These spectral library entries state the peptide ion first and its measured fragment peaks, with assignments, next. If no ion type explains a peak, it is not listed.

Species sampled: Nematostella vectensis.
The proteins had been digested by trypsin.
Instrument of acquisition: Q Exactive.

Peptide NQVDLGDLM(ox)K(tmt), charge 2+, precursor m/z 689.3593
101.071 (117) Imm-Q
215.113 (66) a2
226.082 (492) b2-NH3
230.170 (689) tag ion
243.108 (999) b2
325.150 (89) b3-NH3
342.177 (227) b3
376.275 (493) y1
440.178 (77) b4-NH3
457.203 (129) b4
459.312 (239) y2-CH4SO
523.310 (183) y2
572.396 (353) y3-CH4SO
636.394 (167) y3
687.423 (130) y4-CH4SO
744.444 (467) y5-CH4SO
751.422 (82) y4
808.441 (312) y5
857.528 (267) y6-CH4SO
921.526 (117) y6
972.554 (409) y7-CH4SO
1036.552 (156) y7
1071.622 (211) y8-CH4SO
1135.619 (115) y8
Est. probability: 90%

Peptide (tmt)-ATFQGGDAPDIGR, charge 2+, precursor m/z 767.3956
112.087 (108) Imm-R-NH3
120.081 (47) Imm-F
158.092 (127) y1-NH3
175.118 (430) y1
185.092 (76) internal PD-CO
213.086 (123) internal PD
215.113 (115) y2-NH3
230.169 (859) tag ion
232.139 (91) y2
273.211 (181) a1
301.206 (302) b1
328.198 (46) y3-NH3
345.223 (999) y3
402.254 (171) b2
549.323 (88) b3
557.303 (63) y5
628.339 (468) y6
677.379 (111) b4
734.404 (53) b5
857.411 (62) y9
906.449 (298) b7
977.486 (53) b8
1189.568 (97) b10
Est. probability: 99%

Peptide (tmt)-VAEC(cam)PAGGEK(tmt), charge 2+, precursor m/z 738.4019
133.043 (33) Imm-C(cam)
230.170 (999) tag ion
301.243 (263) a1
329.237 (394) b1
372.280 (49) a2
376.275 (269) y1
400.275 (202) b2
501.323 (77) a3
505.317 (29) y2
529.317 (323) b3
562.338 (90) y3
619.359 (166) y4
661.352 (158) a4
689.346 (210) b4
690.397 (64) y5
787.448 (483) y6
829.439 (34) a6
857.434 (72) b6
914.454 (38) b7
947.479 (220) y7
971.474 (29) b8
1076.520 (95) y8
1100.522 (81) b9
1147.558 (323) y9
Est. probability: 99%

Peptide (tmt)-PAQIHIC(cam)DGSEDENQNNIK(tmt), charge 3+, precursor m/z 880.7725
101.071 (24) Imm-Q
110.071 (814) Imm-H
133.042 (23) Imm-C(cam)
223.154 (60) internal IH-CO
230.169 (417) tag ion
243.108 (36) internal NQ
245.076 (26) internal ED
251.149 (54) internal IH
274.121 (30) internal IC(cam)
276.064 (48) internal C(cam)D
333.085 (45) internal C(cam)DG
370.263 (21) a2
376.274 (655) y1
398.258 (85) b2
420.116 (27) internal C(cam)DGS
489.358 (209) y2
498.321 (45) a3
526.208 (22) internal HIC(cam)D
526.317 (474) b3
586.372 (22) y3-NH3
603.400 (201) y3
611.405 (105) a4
639.400 (616) b4
700.415 (48) y4-NH3
717.442 (216) y4
748.463 (341) a5
776.458 (999) b5
828.474 (72) y5-NH3
845.499 (62) y5
861.547 (61) a6
889.542 (231) b6
942.517 (31) y6-NH3
959.543 (74) y6
1021.577 (56) a7
1049.570 (98) b7
1071.561 (39) y7-NH3
1088.585 (36) y7
1164.598 (193) b8
1203.611 (33) y8
1221.620 (84) b9
1280.655 (42) a10
1308.650 (56) b10
1419.682 (47) y10
1437.692 (51) b11
1534.708 (28) b12-H2O
1552.718 (156) b12
1681.760 (58) b13
1795.807 (49) b14
Est. probability: 99%

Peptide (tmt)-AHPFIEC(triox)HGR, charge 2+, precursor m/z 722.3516
110.071 (90) Imm-H
112.087 (19) Imm-R-NH3
158.092 (30) y1-NH3
175.118 (223) y1
195.087 (19) internal HG
214.129 (13) y2-H2O
230.169 (132) tag ion
232.139 (999) y2
235.118 (23) internal HP
245.127 (19) internal PF
273.211 (78) a1
301.206 (256) b1
352.171 (37) y3-NH3
369.198 (733) y3
410.270 (168) a2
438.265 (497) b2
520.192 (58) y4
535.316 (17) b3
631.224 (17) y5-H2O
649.232 (17) y5
762.316 (29) y6
767.473 (74) a5
795.468 (103) b5
896.514 (29) a6
909.387 (15) y7
924.514 (206) b6
1006.436 (82) y8
1125.480 (14) y9-H2O
Est. probability: 90%